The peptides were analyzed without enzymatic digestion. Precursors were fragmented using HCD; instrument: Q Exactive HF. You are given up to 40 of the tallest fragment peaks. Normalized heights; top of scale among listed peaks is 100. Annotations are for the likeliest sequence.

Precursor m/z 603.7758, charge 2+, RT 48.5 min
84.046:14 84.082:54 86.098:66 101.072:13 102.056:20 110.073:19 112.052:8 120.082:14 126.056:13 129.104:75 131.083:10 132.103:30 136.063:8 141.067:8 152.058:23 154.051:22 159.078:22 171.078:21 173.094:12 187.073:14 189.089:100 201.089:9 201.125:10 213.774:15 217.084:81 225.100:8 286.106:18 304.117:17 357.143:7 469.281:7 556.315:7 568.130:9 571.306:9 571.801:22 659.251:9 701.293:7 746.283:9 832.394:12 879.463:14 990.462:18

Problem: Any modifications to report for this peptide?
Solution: Modified: yes (oxidation on M5).

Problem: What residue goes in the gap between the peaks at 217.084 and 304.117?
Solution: Here the gap is 87.033, a match for serine (S) with its residue mass of 87.032.

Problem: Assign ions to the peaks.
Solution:
m/z 132.103: y1 +L
m/z 469.281: y4 +HSL
m/z 556.315: y5 +S
m/z 832.394: y7 +M[+15.9949]E
m/z 990.462: y9 +SA
m/z 217.084: b2 +SE
m/z 304.117: b3 +S
m/z 286.106: b3-18
m/z 357.143: b4-18
m/z 189.089: a2
m/z 131.083: internal SA-28
m/z 141.067: internal SA-18
m/z 159.078: internal SA
m/z 201.125: internal SL
m/z 225.100: internal SH
m/z 84.046: Imm-E-18
m/z 86.098: Imm-L/I
m/z 102.056: Imm-E
m/z 110.073: Imm-H

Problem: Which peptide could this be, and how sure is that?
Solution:
1) SESAM[+15.9949]ESHSLL [near certain]

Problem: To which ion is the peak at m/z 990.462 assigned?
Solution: The annotation at m/z 990.462 is y9, which stands for the last 9 residues (SAMESHSLL), charge 1+.

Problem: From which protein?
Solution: Ankyrin repeat domain-containing protein 46 (ANKRD46, Q86W74), residues 155 to 165.

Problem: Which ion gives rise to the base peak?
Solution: The peak at m/z 189.089 comes from a2, that is, the first 2 residues (SE), charge 1+, minus CO.

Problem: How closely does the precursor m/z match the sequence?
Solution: The calculated m/z comes out at 603.7690, for an error of +11.3 ppm.